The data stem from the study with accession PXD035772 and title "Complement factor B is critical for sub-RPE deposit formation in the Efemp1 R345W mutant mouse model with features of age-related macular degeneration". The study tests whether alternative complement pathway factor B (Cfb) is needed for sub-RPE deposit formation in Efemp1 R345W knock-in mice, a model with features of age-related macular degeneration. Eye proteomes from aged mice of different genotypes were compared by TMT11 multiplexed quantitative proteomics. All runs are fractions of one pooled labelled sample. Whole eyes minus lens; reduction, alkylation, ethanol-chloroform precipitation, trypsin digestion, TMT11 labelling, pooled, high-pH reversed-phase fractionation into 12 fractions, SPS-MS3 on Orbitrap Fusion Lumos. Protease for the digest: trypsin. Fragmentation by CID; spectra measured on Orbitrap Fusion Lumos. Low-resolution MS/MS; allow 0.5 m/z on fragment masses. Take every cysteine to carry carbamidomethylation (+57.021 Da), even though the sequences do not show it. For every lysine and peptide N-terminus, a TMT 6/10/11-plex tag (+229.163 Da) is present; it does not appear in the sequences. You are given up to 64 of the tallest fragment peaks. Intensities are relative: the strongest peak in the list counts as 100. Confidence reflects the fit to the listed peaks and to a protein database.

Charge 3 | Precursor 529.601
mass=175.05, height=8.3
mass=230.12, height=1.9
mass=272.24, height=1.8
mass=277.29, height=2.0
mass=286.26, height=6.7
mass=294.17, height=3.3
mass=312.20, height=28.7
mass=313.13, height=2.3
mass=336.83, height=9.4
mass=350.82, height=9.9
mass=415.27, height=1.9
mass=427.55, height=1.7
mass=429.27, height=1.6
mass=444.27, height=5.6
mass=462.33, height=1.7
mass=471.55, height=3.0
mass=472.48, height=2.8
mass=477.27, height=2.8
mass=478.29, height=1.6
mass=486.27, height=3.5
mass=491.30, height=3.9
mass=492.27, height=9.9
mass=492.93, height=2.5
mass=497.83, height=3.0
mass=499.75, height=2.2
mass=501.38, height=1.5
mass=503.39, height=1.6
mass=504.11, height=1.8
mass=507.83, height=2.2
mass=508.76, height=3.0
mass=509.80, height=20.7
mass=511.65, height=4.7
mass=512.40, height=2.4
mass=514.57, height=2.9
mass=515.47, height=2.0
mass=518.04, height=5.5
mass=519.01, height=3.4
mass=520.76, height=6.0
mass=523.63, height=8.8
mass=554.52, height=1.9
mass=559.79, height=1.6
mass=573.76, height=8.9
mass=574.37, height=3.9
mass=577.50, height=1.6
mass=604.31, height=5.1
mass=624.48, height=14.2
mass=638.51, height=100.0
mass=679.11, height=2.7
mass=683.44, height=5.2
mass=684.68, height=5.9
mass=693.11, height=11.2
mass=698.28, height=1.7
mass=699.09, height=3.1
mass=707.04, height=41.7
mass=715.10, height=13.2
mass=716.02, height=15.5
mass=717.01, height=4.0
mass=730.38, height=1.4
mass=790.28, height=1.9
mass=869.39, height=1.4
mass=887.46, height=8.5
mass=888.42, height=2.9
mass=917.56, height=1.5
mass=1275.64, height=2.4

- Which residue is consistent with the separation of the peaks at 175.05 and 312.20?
  The gap amounts to 137.15; the matching residue is histidine (H) at residue mass 137.06.

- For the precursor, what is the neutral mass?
  It is 1585.781 Da, since (m/z − 1.00728) × 3 gives that value.

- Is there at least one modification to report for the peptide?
  None to report.

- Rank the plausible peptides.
  GQREPGEYEHR, probability 0.99

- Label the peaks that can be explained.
  - y(1), 175.05
- y(2), 312.20
- y(4), 604.31
- y(7), 887.46
- y(7)++, 444.27
- y(8)++, 508.76
- b(3)++, 286.26
- b(4)++, 350.82
- b(7)++, 492.27
- b(8)++, 573.76
- b(9), 1275.64
- b(9)++, 638.51
- b(10)++, 707.04
- y(2)-H2O, 294.17
- y(8)-H2O++, 499.75
- b(4)-NH3, 683.44
- precursor-H2O+++, 523.63
- y(7) M+1, 888.42

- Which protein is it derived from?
  Cell surface glycoprotein MUC18 (Mcam, Q8R2Y2), residues 83 to 93.

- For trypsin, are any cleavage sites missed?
  Yes: after R3 (1 in all).

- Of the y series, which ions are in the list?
  y1, y2, y4, y7 and y8.